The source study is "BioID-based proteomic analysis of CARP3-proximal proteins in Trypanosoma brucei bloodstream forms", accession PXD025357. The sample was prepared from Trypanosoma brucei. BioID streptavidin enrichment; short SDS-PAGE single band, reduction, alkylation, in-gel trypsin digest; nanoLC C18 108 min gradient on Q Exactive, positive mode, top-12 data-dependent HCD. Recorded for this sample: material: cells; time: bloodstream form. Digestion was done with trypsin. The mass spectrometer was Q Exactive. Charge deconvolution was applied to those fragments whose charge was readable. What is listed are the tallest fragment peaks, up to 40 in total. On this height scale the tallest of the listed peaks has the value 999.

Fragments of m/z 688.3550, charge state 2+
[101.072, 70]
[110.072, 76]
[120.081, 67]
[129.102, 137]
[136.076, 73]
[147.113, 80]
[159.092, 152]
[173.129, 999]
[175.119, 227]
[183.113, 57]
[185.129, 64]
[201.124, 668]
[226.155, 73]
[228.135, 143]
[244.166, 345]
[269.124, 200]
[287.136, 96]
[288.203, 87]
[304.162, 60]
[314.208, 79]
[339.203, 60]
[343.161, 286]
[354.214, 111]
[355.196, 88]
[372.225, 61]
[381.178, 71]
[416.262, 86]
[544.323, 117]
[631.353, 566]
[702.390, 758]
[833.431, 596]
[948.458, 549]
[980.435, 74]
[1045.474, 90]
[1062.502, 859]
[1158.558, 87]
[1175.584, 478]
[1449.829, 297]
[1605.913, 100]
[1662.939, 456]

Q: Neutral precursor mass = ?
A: First m/z − 1.00728, then × 2: 1374.695 Da.

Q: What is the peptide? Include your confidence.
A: SILNDMASQQLR, 0.99

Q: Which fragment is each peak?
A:
173.129  a2
1062.502  y9
702.390  y6
201.124  b2
833.431  y7
631.353  y5
948.458  y8
1175.584  y10
343.161  internal LND
175.119  y1
269.124  internal ASQ-H2O
228.135  internal LN
544.323  y4
287.136  internal ASQ
1045.474  y9-NH3
1158.558  y10-NH3
288.203  y2
416.262  y3
314.208  b3
101.072  immonium Q
183.113  b2-H2O

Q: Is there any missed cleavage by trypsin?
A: None present.

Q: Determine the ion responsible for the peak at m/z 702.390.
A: The peak at m/z 702.390 comes from y6, that is, the last 6 residues (ASQQLR), charge 1+.

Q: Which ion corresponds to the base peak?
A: Identity of m/z 173.129: a2 - the first 2 residues (SI), charge 1+, minus CO.